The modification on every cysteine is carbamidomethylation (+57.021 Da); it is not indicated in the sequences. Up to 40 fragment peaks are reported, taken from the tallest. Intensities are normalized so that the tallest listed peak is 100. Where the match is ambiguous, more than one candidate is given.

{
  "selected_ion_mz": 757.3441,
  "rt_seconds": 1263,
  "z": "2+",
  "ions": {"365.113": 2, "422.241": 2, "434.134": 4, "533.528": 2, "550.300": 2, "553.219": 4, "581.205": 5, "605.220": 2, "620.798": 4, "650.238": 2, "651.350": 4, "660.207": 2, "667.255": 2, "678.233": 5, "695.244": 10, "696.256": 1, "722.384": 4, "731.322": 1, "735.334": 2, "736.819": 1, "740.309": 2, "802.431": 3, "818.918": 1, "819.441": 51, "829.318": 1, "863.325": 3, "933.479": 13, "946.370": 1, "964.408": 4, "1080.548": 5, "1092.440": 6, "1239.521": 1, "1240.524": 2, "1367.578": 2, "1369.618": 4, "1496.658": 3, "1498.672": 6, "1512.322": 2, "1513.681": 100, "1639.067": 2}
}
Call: SGECFNPATGAFQK, probability 0.99
Molecular formula: C65H96N18O22S | Theoretical neutral mass: 1512.6667 Da | Share of listed intensity explained: 82% | Cleavages seen: 11 of 13 | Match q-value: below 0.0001 | Residues whose order the peaks leave open: S1-G2, G10-A11
Assigned peaks: {"422.241": "y3 +FQK", "550.300": "y5 +GA", "651.350": "y6 +T", "722.384": "y7 +A", "819.441": "y8 +P", "933.479": "y9 +N", "1080.548": "y10 +F", "620.798": "y11++ +C", "1369.618": "y12 +E", "434.134": "b4", "581.205": "b5 +F", "695.244": "b6 +N", "863.325": "b8 +PA", "1092.440": "b11 +TGA", "1239.521": "b12 +F", "1367.578": "b13 +Q", "946.370": "b9-H2O", "667.255": "a6", "1513.681": "precursor", "1240.524": "b12 iso1"}

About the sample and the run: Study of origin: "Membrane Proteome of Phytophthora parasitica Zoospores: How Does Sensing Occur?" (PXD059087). Biological source: Phytophthora nicotianae. Sample details: material: zoospore flagella membrane fraction; time: zoospore stage; medium: V8 liquid medium, then 2% water agar for 7 days, zoospores released in water; extract: membrane-enriched (Mem-PER), SDS-PAGE gel band in-gel tryptic digest. The protease here was trypsin. Spectra from timsTOF Pro.